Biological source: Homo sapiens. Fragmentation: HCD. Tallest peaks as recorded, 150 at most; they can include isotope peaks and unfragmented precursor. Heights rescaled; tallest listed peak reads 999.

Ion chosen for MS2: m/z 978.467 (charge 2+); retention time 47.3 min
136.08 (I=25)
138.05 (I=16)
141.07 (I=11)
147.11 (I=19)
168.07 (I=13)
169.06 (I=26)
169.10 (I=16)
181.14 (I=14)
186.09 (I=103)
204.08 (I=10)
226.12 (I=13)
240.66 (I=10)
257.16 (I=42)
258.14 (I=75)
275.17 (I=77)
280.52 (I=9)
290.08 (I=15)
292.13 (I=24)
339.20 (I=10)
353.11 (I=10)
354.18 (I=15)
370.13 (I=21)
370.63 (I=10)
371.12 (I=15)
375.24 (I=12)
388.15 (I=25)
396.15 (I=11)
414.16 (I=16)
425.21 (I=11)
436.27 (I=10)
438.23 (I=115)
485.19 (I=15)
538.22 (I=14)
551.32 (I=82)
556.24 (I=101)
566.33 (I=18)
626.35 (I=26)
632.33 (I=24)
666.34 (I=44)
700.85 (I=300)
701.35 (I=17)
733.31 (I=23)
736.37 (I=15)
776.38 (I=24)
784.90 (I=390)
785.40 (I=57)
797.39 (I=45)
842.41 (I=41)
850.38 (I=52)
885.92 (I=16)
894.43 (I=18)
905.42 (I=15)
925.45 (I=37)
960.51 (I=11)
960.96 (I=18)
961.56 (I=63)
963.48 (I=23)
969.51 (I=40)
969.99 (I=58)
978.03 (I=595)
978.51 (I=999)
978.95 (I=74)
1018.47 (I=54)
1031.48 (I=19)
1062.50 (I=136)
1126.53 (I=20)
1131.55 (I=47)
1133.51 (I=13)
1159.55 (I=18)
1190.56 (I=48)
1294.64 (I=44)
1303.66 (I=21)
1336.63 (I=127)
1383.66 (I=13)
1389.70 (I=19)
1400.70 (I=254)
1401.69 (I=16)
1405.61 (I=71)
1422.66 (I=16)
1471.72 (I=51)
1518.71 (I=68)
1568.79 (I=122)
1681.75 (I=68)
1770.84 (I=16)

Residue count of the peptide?
The peptide has 17 residues.

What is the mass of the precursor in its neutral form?
Neutral mass: 1954.919 Da; formula: (m/z − 1.00728) × 2.

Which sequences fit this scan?
#1 GQSDPAPLQHQMDIYQK - 0.99

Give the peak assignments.
784.90 y13++, 700.85 y11++, 1400.70 y11, 1062.50 y8, 1568.79 y13, 438.23 y3, 186.09 b2, 556.24 b6, 551.32 y4, 275.17 y2, 258.14 y2-NH3, 1405.61 b13, 1681.75 b15, 1518.71 b14, 785.40 y13++ isotope, 1471.72 y12, 1190.56 y9, 1131.55 a11, 797.39 y6, 666.34 y5, 257.16 y2-H2O, 842.41 y14++, 925.45 y7, 169.06 b2-NH3, 136.08 immonium Y, 388.15 b4, 292.13 internal YQ, 776.38 y13-NH3++, 1303.66 y10, 370.13 b4-H2O, 1031.48 b10, 147.11 y1, 894.43 b9, 1159.55 b11, 701.35 y11++ isotope, 1770.84 y15, 169.10 internal PA, 1401.69 y11 isotope, 885.92 y15++, 371.12 b4-NH3, 736.37 y12++, 905.42 b16++, 485.19 b5, 538.22 b6-H2O, 1383.66 y11-NH3, 339.20 internal PLQ

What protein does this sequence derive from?
Transketolase (TKT, P29401), residues 188 to 204.

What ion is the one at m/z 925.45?
The peak at m/z 925.45 is assigned to y7, which represents the last 7 residues (QMDIYQK), charge 1+.